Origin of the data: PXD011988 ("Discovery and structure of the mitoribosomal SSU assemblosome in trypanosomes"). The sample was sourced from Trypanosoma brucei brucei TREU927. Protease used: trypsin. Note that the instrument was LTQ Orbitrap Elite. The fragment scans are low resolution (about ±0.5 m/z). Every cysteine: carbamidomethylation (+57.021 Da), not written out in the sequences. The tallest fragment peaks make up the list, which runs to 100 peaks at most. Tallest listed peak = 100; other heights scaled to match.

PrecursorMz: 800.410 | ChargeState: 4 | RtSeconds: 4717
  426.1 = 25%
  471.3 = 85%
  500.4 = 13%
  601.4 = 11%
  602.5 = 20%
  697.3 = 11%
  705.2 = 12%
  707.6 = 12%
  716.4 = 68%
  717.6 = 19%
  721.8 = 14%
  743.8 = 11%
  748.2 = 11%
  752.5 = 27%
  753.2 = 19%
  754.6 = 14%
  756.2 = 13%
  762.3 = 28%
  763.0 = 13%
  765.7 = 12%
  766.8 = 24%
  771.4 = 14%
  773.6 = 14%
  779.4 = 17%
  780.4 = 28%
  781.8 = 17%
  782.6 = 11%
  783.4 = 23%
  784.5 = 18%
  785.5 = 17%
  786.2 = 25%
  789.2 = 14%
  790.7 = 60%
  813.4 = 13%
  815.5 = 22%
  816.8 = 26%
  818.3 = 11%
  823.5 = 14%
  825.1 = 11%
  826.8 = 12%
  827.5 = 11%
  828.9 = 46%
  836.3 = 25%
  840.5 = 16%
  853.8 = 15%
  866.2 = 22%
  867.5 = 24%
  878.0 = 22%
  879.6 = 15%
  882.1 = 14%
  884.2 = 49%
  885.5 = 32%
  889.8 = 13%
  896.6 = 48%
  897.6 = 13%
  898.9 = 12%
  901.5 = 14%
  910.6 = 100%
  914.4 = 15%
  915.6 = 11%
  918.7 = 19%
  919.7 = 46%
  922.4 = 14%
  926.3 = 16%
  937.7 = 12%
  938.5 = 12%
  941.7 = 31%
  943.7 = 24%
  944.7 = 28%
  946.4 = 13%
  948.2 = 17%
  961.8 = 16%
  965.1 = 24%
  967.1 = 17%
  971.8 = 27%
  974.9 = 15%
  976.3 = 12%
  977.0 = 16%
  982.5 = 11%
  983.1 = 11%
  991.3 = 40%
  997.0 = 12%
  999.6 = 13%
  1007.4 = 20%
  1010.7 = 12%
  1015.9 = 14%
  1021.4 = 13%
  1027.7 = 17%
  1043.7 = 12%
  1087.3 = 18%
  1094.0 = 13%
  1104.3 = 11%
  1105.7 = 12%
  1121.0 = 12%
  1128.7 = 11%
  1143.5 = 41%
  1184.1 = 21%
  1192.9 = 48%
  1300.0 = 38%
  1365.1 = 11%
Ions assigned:
y4	471.3
y5	602.5
y6	716.4
y7	815.5
y8	914.4
y9	1027.7
y14^2	790.7
y20^2	1128.7
y23^3	885.5
b20^2	1143.5
b21^2	1192.9
y8-H2O	896.6
y6 isotope	717.6
y8-H2O isotope	897.6
Top candidate: EAGWTWLVYDAQQAGERPLLVVNMPAQR
Est. probability: 99%
Elemental formula: C144H220N40O41S; Intensity explained: 24%; Bonds covered: 9 of 27; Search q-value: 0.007; Species: Trypanosoma brucei; Measured neutral mass: 3197.611 Da